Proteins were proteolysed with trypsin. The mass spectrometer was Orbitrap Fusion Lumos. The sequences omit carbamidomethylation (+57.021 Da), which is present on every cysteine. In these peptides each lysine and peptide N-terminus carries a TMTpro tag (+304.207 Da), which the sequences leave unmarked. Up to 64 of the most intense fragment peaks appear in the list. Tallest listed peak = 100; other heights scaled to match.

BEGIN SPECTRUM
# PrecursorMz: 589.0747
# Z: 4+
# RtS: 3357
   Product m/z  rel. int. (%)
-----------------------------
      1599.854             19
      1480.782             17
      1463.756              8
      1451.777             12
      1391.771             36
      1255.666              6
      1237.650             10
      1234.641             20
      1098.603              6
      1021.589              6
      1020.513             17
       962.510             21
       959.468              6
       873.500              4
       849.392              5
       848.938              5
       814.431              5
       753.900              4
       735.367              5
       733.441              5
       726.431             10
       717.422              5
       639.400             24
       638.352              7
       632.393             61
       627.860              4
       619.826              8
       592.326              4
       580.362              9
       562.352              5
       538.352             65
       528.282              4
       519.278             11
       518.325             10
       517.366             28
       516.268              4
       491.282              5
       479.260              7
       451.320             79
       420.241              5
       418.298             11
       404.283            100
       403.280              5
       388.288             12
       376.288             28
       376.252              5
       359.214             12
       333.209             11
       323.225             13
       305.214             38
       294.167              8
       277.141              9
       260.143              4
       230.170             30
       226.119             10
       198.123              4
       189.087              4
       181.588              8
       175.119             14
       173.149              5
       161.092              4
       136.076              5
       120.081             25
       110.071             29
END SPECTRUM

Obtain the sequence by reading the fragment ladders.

The precursor m/z of 589.0747 at charge 4+ translates to a neutral mass of 2352.270 Da.

The y series is read from the C-terminus and starts from water plus a proton (19.018):
y1 451.320: +432.302 = K(+304.21)
y2 538.352: +87.032 = S
y3 639.400: +101.048 = T
y4 726.431: +87.031 = S
y5 873.500: +147.069 = F
y7 1098.603: +225.103 = perhaps P + Q (order unknown)
y9 1391.771: +293.168 = perhaps H + R (order unknown)
Spacing between the final y ion and MH+: 961.51 = an unread stretch

b series (read from the N-terminus; start 1.007, a proton):
b1 404.283: +403.276 = V with the terminal +304.21
b2 517.366: +113.083 = L/I
b3 632.393: +115.027 = D
b4 733.441: +101.048 = T
b6 962.510: +229.069 = perhaps D + N (order unknown)
b8 1255.666: +293.156 = perhaps H + R (order unknown)
b10 1480.782: +225.116 = perhaps P + Q (order unknown)

Reading, N- to C-terminus: VLDT[229.069 Da][293.156 Da][225.116 Da]FSTSK (unresolved stretches are given as masses). L stands for leucine or isoleucine, which have the same mass.

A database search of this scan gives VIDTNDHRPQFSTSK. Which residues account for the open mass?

ND accounts for the 229.069 gap (calc. 229.070).
HR accounts for the 293.156 gap (calc. 293.160).
PQ accounts for the 225.116 gap (calc. 225.111).
Whole peptide: calculated 2352.268 Da, measured 2352.270.

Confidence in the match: high, 99%
Ion assignments:
* 110.07 = immonium H
* 120.08 = immonium F
* 161.09 = internal ST-28
* 189.09 = internal ST
* 198.12 = internal PQ-28
* 226.12 = internal PQ
* 294.17 = internal HR
* 305.21 = cleaved tag
* 376.29 = a1
* 404.28 = b1
* 451.32 = y1
* 517.37 = b2
* 519.28 = internal HRPQ
* 538.35 = y2
* 619.83 = b8-17^2
* 627.86 = y8^2
* 632.39 = b3
* 639.40 = y3
* 726.43 = y4
* 733.44 = b4
* 753.90 = y10^2
* 814.43 = b11^2
* 848.94 = b12-18^2
* 873.50 = y5
* 962.51 = b6
* 1098.60 = y7
* 1237.65 = b8-18
* 1255.67 = b8
* 1391.77 = y9
* 1463.76 = b10-17
* 1480.78 = b10